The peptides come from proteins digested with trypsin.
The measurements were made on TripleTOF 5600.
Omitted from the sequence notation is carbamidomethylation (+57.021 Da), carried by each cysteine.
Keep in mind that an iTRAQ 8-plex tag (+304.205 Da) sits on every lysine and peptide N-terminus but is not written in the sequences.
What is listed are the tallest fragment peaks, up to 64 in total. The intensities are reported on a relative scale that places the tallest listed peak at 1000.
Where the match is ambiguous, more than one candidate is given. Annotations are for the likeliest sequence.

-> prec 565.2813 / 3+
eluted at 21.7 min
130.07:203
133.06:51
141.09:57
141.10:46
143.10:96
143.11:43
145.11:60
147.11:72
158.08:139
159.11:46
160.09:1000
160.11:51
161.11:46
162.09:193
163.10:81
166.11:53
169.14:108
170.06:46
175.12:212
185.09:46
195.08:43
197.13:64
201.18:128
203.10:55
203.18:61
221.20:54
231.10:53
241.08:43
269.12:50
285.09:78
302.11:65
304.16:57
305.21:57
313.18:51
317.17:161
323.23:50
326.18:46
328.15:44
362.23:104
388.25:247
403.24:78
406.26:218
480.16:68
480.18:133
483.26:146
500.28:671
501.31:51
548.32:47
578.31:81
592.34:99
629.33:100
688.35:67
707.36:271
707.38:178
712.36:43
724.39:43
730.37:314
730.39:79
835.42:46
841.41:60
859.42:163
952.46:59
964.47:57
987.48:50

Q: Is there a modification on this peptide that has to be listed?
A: No, there is none to report.

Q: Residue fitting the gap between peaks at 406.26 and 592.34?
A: The observed gap, 186.08, agrees with the residue mass of tryptophan (W), 186.08.

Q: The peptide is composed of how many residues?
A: Length: 11 residues.

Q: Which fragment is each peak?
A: 175.12 -> y1, 304.16 -> y2, 305.21 -> tag ion, 406.26 -> b1, 483.26 -> y4-NH3, 500.28 -> y4, 592.34 -> b2, 629.33 -> y5, 707.36 -> b3, 712.36 -> y6-H2O, 730.37 -> y6, 835.42 -> b4, 841.41 -> y7-H2O, 859.42 -> y7, 964.47 -> b5, 987.48 -> y8

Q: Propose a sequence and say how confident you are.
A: TWDQETEPVER 0.99

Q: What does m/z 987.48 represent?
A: The m/z 987.48 peak is y8, meaning the last 8 residues (QETEPVER), charge 1+.

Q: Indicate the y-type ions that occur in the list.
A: y1, y2, y4, y5, y6, y7 and y8.

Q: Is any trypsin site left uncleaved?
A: No missed sites.